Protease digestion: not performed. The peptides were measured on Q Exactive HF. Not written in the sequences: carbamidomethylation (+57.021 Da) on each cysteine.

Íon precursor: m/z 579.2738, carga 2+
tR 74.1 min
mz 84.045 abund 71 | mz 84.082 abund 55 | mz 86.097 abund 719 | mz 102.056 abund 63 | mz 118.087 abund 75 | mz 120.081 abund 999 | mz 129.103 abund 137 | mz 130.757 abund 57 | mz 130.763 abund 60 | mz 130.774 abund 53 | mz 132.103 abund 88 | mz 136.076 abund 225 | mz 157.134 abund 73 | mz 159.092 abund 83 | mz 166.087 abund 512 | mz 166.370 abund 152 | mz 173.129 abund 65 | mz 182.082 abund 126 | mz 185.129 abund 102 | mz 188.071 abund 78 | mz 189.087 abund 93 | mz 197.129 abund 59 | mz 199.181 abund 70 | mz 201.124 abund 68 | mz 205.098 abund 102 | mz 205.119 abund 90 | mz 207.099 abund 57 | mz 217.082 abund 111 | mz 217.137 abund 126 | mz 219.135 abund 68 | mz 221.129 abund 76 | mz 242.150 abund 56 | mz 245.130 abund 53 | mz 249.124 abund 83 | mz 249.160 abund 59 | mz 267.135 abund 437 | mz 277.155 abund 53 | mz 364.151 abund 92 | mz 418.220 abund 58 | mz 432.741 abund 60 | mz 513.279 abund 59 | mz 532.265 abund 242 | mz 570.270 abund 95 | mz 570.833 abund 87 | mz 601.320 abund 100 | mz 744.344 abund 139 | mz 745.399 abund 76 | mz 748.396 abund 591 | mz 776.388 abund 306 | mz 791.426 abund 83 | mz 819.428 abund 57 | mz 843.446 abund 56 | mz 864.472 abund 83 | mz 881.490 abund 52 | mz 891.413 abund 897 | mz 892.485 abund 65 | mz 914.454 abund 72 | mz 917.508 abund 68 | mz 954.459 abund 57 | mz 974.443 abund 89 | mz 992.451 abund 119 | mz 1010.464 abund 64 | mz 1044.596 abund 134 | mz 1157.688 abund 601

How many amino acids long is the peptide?
Peptide length = 10 residues.

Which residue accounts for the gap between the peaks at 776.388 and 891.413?
Gap 115.025: aspartate (D), residue mass 115.027.

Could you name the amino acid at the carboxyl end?
The residue is phenylalanine (F).

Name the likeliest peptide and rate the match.
FGGRNPFDTF (confident, 99%)

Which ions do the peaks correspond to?
imm(F) 120.081
y1 166.087
internal DT-CO 189.087
b2 205.098
internal DT 217.082
internal PF 245.130
y2-H2O 249.124
y2 267.135
y3-H2O 364.151
b4 418.220
b5 532.265
precursor-H2O++ 570.270
a7 748.396
b7 776.388
b8 891.413
b9-H2O 974.443
y9 1010.464

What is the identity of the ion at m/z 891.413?
The ion observed at m/z 891.413 is b8. It represents the first 8 residues (FGGRNPFD), charge 1+.

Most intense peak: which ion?
The peak at m/z 120.081 comes from imm(F), that is, the immonium ion of phenylalanine.

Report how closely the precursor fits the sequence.
The calculated m/z is 579.2724, so the error is +2.5 ppm.

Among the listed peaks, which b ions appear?
b2, b4, b5, b7 and b8.